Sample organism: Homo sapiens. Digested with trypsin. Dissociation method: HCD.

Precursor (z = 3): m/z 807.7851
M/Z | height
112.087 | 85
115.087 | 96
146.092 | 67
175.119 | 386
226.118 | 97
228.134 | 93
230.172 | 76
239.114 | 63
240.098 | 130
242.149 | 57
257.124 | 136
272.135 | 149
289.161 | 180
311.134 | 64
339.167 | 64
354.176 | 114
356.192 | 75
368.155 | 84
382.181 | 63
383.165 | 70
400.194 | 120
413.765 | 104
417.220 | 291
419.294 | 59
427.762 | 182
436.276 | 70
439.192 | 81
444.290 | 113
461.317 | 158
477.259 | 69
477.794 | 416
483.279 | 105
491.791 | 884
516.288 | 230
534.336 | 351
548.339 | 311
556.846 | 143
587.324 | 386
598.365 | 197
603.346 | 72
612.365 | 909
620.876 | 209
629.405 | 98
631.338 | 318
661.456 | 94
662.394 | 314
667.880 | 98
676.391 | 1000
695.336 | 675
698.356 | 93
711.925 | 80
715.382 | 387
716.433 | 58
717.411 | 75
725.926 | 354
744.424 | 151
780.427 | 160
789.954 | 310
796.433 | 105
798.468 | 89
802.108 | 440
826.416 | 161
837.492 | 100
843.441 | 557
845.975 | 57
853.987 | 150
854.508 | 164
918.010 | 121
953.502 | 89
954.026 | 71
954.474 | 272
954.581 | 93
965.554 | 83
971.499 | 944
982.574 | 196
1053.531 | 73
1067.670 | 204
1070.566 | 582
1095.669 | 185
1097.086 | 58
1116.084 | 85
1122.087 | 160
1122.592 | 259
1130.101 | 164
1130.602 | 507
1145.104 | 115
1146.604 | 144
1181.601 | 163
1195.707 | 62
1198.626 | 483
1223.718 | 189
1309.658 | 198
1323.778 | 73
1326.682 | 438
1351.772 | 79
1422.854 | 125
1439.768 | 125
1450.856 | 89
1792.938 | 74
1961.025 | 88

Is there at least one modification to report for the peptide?
Reportable modification: yes; a TMTpro tag on the N-terminus.

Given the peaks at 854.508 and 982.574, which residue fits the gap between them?
The difference is 128.066, which corresponds to glutamine (Q), residue mass 128.059.

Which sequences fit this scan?
[TMTpro]-RPAPQQIQQVQQQAVQNR (0.99)

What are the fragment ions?
- y1, 175.119
- y2, 289.161
- y3, 417.220
- y4, 516.288
- y5, 587.324
- y6, 715.382
- y7, 843.441
- y8, 971.499
- y9, 1070.566
- y10, 1198.626
- y11, 1326.682
- y12, 1439.768
- y15, 1792.938
- y17, 1961.025
- b1, 461.317
- b3, 629.405
- b5, 854.508
- b5 2+, 427.762
- b6, 982.574
- b6 2+, 491.791
- b8, 1223.718
- b8 2+, 612.365
- b9, 1351.772
- b9 2+, 676.391
- b10 2+, 725.926
- b11 2+, 789.954
- b12 2+, 853.987
- b13 2+, 918.010
- y2-NH3, 272.135
- y3-NH3, 400.194
- y6-NH3, 698.356
- y7-NH3, 826.416
- y8-NH3, 954.474
- y10-NH3, 1181.601
- y11-NH3, 1309.658
- b5-NH3, 837.492
- b6-NH3, 965.554
- b6-NH3 2+, 483.279
- b9-NH3 2+, 667.880
- b10-NH3 2+, 717.411
- a6, 954.581
- a9, 1323.778
- p-NH3 3+, 802.108
- internal PQ, 226.118
- internal QV, 228.134
- internal QI, 242.149
- internal QQ, 257.124
- internal PQQ, 354.176
- internal QQV, 356.192
- imm(R-NH3), 112.087